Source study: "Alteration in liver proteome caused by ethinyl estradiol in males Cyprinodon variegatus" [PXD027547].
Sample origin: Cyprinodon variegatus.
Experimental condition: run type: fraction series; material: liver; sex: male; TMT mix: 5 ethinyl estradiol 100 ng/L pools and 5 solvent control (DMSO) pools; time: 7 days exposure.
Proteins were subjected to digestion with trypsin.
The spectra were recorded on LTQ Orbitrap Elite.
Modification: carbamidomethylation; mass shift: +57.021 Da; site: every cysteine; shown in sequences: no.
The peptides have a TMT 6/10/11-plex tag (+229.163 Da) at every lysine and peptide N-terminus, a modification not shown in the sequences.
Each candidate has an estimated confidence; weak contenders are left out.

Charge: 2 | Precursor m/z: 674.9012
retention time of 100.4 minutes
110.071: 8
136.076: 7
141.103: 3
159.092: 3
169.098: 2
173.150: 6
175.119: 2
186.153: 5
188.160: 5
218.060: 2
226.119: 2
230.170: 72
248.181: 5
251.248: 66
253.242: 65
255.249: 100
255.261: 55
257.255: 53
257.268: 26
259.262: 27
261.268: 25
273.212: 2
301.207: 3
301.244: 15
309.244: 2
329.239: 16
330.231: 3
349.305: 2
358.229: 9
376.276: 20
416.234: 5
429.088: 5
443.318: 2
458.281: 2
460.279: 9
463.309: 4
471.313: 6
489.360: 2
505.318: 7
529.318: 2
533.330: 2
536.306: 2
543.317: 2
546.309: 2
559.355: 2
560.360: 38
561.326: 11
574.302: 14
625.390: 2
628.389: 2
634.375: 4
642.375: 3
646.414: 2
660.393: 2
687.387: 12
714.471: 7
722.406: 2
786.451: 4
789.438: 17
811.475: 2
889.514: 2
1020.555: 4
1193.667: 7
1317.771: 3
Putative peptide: VMTIDPSK (0.98)
Backbone bonds with an ion: 6 of 7
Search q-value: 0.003
Species: Cyprinodon variegatus
Stretches of unproven order: I4-D5
What each peak is: 230.170 is cleaved tag | 560.360 is y3+ | 376.276 is y1+ | 789.438 is b5+ | 329.239 is b1+ | 301.244 is a1+ | 561.326 is b3+ | 460.279 is b2+ | 463.309 is y2+ | 1020.555 is y7+ | 533.330 is a3+ | 889.514 is y6+ | 543.317 is b3-H2O+
Probable co-eluting peptide: ASGEIVYCGLVHEK, charge 3, m/z 674.04; its peaks: 505.318 is y2+ | 574.302 is b4+ | 642.375 is y3+ | 687.387 is b5+ | 786.451 is b6+